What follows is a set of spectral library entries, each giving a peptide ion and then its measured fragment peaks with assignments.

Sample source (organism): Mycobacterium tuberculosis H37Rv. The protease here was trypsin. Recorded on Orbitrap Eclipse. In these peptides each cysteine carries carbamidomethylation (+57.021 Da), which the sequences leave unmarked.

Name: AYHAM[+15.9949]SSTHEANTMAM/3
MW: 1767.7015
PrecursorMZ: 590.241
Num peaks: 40
110.071 28 imm(H)
129.102 14
133.032 30
136.076 48 imm(Y)
150.058 89 y1
181.097 13
181.653 16
210.026 19
221.096 40 y2
292.131 14
296.184 25
354.157 14 b3-H2O
372.168 37 b3
394.954 20
407.249 20
443.203 17 b4
451.242 12
487.710 23
501.709 24 b9++
518.322 40
546.329 51
562.304 59
566.231 31 b10++
583.237 16
601.751 32 b11++
629.344 16
636.261 12
644.777 13
650.774 12
658.772 63 b12++
677.788 14
686.785 13
687.289 29
689.376 22
700.291 100 b13-H2O++
709.295 39 b13++
759.382 13
886.444 28
887.448 46
1002.414 16 b9
Confidence in the match: confident, 98%

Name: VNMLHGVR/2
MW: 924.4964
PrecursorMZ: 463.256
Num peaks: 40
110.071 12 imm(H)
119.049 48
120.081 25
129.102 19
130.065 11
133.065 32
136.076 31
158.092 12 y1-NH3
169.097 19
175.119 41 y1
181.656 23
181.673 13
183.149 16
197.092 15 b2-NH3
197.129 15
214.119 52 b2
225.125 11
234.638 27 y4++
263.104 11
288.205 10
291.180 14 y5++
331.209 31 y3
339.168 12
341.019 26
342.020 51
345.162 20 b3
359.028 29
360.030 71
375.238 12
387.271 15
388.269 10
413.720 18 y7++
430.091 62
451.246 13 y4-NH3
468.269 100 y4
516.319 15
581.353 57 y5
712.394 59 y6
826.435 41 y7
837.407 24
Confidence in the match: confident, 99%

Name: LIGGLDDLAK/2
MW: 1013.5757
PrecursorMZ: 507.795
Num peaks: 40
110.071 2
120.081 7
129.102 4 y1-H2O
130.086 3 y1-NH3
136.076 10
147.113 4 y1
175.119 6
181.663 3
199.180 68 a2
218.150 4 y2
227.176 7 b2
244.166 7
244.190 2
299.139 3
331.234 6 y3
343.162 3 internal-GGLD
440.177 4
446.263 5 y4
456.242 2
458.189 5
479.272 2
491.225 2
529.225 3
543.279 5 y5-H2O
552.291 2
561.288 5 y5
571.275 4
601.363 2
614.316 2
623.323 3
624.312 2
642.310 5
731.394 7 y7
736.406 3
754.340 4
788.415 100 y8
800.349 2
842.503 2
901.497 11 y9
916.459 2
Confidence in the match: confident, 99%

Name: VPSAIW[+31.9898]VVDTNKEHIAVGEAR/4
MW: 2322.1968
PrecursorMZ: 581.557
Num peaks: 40
136.075 22
157.133 18
175.119 19 y1
181.660 17
243.134 21
246.157 33 y2
252.098 18
256.130 17 internal-PSA
432.222 42 y4
503.918 18
504.253 21
531.289 54 y5
556.792 36 y20++++
557.042 62 y20++++ isotope
572.306 22
587.284 35 internal-PSAIW[+31.9898]
602.328 100 y6
646.871 21
647.370 40
662.854 27 y12++
663.356 31 y12++ isotope
680.236 30
681.026 19
684.333 18
686.353 47 b6
709.698 28 y19+++
711.857 22 y13-NH3++
715.412 26 y7
720.368 90 y13++
742.058 19 y20+++
742.386 51 y20+++ isotope
755.375 28
769.900 61 y14++
785.419 21 b7
819.432 29 y15++
852.468 30 y8
919.960 20 y16-NH3++
928.468 34 y16++
950.488 19
981.508 24 y9
Confidence in the match: probable, 90%